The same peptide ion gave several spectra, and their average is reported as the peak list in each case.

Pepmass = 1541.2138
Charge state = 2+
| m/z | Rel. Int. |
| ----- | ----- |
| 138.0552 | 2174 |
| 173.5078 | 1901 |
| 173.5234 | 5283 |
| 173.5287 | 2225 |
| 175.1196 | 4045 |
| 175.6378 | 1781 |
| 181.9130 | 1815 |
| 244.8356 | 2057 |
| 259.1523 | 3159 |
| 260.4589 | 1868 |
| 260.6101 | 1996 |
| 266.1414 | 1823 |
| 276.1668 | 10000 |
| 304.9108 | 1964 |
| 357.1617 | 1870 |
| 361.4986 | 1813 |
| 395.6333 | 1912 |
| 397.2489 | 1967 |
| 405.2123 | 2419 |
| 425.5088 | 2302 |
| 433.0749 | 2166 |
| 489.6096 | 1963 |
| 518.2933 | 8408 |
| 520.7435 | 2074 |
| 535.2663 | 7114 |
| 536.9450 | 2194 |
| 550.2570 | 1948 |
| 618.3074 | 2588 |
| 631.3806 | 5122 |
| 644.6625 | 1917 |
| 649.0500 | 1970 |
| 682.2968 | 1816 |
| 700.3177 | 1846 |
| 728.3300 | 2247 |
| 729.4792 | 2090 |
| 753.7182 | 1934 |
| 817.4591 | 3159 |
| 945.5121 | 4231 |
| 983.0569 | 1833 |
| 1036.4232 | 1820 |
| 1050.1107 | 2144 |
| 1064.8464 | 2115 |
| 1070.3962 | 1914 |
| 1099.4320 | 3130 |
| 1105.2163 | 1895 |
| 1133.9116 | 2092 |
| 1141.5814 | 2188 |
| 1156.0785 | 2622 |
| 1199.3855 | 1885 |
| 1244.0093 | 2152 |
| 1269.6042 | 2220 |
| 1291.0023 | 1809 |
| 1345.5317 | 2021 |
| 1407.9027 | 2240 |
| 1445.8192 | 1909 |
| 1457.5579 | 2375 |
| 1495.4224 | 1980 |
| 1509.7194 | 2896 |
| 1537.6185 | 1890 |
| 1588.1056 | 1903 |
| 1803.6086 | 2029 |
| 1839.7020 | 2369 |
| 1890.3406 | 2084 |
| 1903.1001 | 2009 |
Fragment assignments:
y1 175.1196
y2 276.1668
y3 405.2123
y4 518.2933
y5 631.3806
y6 817.4591
y7 945.5121
b1 259.1523
b3 535.2663
b4 682.2968
b7 1099.4320
b4-CH4SO 618.3074
Possible peptides:
- [iTRAQ4plex]-NFEM[Oxidation]C[Carbamidomethyl]QEFEQNASTFLQWILETR | 99%
Molecular formula: C133[13C]3H201N34[15N]O43S2
Share of listed intensity explained: 34%
Backbone bonds with an ion: 11 of 22

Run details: Sample origin: Plasmodium falciparum. The spectra were recorded with HCD fragmentation.